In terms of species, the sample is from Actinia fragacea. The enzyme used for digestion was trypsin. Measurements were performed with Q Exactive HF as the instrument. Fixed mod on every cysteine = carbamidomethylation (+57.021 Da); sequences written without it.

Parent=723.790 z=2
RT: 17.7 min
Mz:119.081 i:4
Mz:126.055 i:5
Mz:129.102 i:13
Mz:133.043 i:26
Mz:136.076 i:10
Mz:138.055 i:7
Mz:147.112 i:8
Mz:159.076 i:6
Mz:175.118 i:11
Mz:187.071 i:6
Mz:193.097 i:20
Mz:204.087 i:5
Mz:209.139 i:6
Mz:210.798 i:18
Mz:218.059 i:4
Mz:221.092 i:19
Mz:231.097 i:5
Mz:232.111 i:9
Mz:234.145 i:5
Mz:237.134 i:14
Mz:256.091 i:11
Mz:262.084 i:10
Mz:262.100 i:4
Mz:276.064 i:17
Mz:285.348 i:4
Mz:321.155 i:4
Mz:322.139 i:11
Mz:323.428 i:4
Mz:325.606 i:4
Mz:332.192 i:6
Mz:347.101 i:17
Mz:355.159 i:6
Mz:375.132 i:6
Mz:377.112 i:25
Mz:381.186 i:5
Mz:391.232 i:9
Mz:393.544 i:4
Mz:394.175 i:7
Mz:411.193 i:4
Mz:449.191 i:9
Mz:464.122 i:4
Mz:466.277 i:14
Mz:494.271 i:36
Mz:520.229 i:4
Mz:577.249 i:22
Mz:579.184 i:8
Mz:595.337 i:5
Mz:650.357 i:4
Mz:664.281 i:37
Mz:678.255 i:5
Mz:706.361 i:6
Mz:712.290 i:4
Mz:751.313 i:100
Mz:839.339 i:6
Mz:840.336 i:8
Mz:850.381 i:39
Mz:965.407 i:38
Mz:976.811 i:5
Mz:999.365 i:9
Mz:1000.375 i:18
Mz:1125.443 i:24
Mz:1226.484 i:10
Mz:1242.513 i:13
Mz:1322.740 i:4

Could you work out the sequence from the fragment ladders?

At charge 2+, a precursor m/z of 723.790 gives a neutral mass of 1445.565 Da.

y series read C-terminus first; origin at water plus a proton (19.018):
y1 175.118: +156.100 = R
y3 449.191: +274.073 = a mass that would fit C(+57.02) + N
y4 520.229: +71.038 = A
y5 577.249: +57.020 = G
y6 664.281: +87.032 = S
y7 751.313: +87.032 = S
y8 850.381: +99.068 = V
y9 965.407: +115.026 = D
y10 1125.443: +160.036 = C(+57.02)
y11 1226.484: +101.041 = T
How far from the last y ion to MH+? 220.09 = a mass that would fit G + Y

The b-ion series, read from the N-terminus, with a start of 1.007 (one proton):
b2 221.092: +220.085 = a mass that would fit G + Y
b3 322.139: +101.047 = T

These steps get as far as {220.085}TCDVSSGA{274.073}R, leaving the gaps open.

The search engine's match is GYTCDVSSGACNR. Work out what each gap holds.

220.085 = GY (calculated 220.085)
274.073 = C[Carbamidomethyl]N (calculated 274.074)
Calculated mass 1445.566 Da; observed 1445.565 Da.

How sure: 99%
Peak assignments:
133.043 → immonium C(cam)
136.076 → immonium Y
175.118 → y1
193.097 → a2
221.092 → b2
262.084 → int TC
276.064 → int CD
322.139 → b3
375.132 → int CDV
377.112 → int TCD
449.191 → y3
520.229 → y4
577.249 → y5
579.184 → b5-H2O
664.281 → y6
678.255 → b6-H2O
751.313 → y7
850.381 → y8
965.407 → y9
1125.443 → y10
1226.484 → y11